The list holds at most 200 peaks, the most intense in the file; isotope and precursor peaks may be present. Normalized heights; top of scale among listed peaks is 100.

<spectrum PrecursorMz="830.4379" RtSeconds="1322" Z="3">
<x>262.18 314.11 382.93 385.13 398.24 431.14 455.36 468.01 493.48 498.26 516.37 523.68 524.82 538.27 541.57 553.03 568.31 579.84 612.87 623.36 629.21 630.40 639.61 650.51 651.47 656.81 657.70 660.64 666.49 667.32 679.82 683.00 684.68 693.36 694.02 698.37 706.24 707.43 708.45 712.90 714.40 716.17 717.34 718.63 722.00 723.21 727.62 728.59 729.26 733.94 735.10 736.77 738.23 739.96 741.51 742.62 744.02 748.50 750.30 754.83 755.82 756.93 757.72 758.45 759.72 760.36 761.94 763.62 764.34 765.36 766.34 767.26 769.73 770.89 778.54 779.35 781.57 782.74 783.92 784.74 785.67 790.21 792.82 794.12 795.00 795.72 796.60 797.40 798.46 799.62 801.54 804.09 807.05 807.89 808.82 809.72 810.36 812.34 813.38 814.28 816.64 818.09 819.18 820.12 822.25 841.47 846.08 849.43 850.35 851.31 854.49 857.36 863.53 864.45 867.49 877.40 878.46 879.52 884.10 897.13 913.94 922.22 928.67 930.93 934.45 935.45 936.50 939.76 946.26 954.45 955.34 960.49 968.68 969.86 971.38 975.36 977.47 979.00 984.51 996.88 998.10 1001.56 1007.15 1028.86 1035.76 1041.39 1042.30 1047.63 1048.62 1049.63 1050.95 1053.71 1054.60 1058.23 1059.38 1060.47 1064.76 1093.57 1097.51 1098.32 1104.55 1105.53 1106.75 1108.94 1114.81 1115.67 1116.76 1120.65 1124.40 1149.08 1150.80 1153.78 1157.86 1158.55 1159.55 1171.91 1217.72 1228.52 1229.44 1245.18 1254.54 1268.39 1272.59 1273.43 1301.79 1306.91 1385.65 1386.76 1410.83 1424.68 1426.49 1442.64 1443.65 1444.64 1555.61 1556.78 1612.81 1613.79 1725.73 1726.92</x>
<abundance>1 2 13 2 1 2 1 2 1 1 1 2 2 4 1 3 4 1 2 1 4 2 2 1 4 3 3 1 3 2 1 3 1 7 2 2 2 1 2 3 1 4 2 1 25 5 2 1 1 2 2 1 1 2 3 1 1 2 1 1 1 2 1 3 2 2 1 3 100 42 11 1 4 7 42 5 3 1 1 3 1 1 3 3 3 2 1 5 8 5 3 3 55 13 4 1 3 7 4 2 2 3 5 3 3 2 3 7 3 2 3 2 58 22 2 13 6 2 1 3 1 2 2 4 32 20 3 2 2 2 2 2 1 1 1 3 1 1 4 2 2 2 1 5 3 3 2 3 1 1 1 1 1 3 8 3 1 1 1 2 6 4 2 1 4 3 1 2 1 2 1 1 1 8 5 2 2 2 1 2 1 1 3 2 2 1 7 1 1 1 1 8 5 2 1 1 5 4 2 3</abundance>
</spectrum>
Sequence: AALELMEDSVVNLGIGIPEYISR
Confidence in the match: very high, 99%
Molecular formula: C110H181N27O36S | Calculated monoisotopic mass: 2488.2883 Da | Precursor mass error: +1.4 ppm | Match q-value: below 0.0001
Fragment matches: 382.93 (y6^2) | 538.27 (y4) | 629.21 (b6) | 630.40 (b6+i) | 666.49 (y12^2) | 693.36 (b13^2) | 722.00 (b14^2) | 758.45 (b7) | 764.34 (y6) | 778.54 (b15^2) | 807.05 (b16^2) | 863.53 (b17^2) | 877.40 (y7) | 878.46 (y7+i) | 930.93 (y17^2) | 934.45 (y8) | 935.45 (y8+i) | 960.49 (b9) | 1047.63 (y9) | 1048.62 (y9+i) | 1059.38 (b10) | 1060.47 (b10+i) | 1104.55 (y10) | 1158.55 (b11) | 1159.55 (b11+i) | 1217.72 (y11) | 1272.59 (b12) | 1273.43 (b12+i) | 1385.65 (b13) | 1386.76 (b13+i) | 1442.64 (b14) | 1443.65 (b14+i) | 1612.81 (b16) | 1613.79 (b16+i)

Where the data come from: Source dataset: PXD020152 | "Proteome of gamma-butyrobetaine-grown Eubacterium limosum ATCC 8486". This sample is of Eubacterium limosum origin. Experimental condition: strain: ATCC 8486; genome: CP019962.1; material: cells; treatment: gamma-butyrobetaine as growth substrate; dose: 50 mM; medium: defined anaerobic low salt medium. Proteins were subjected to digestion with trypsin. Recorded on Orbitrap Fusion. MS2 resolution: low (0.5 m/z tolerance).